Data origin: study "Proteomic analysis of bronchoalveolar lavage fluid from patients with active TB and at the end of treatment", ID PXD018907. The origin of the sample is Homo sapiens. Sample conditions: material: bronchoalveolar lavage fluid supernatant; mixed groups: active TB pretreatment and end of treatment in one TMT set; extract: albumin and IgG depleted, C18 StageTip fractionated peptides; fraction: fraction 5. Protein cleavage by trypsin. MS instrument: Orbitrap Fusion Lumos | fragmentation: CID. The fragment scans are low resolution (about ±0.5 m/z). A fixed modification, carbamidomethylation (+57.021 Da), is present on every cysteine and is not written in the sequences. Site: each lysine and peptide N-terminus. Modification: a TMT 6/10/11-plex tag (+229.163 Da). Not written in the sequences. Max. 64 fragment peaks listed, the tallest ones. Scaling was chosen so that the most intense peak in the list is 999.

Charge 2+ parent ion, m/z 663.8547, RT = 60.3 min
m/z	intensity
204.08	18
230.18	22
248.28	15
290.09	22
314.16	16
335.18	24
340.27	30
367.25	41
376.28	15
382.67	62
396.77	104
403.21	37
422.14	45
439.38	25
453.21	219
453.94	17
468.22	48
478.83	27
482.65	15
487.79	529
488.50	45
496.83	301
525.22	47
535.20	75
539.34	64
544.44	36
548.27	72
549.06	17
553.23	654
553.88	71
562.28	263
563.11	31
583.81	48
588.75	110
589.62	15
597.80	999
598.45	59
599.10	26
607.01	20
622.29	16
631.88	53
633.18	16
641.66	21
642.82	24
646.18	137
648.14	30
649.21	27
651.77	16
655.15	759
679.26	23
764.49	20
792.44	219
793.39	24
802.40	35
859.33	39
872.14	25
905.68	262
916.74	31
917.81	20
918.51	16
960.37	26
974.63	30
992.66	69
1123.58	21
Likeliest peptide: HTGPGILSMAN (50%); else HTGPGLLSMAN (50%)
Measured neutral mass: 1325.695 Da
Ion assignments, taking the likeliest candidate:
204.08 → y2
335.18 → y3
367.25 → b1
396.77 → b6 2+
422.14 → y4
453.21 → b7 2+
468.22 → b2
487.79 → b8-H2O 2+
496.83 → b8 2+
525.22 → b3
535.20 → y5
553.23 → b9-H2O 2+
562.28 → b9 2+
588.75 → b10-H2O 2+
597.80 → b10 2+
622.29 → b4
655.15 → precursor-H2O 2+
679.26 → b5
792.44 → b6
793.39 → b6 iso1
802.40 → y8
859.33 → y9
905.68 → b7
960.37 → y10
974.63 → b8-H2O
992.66 → b8
1123.58 → b9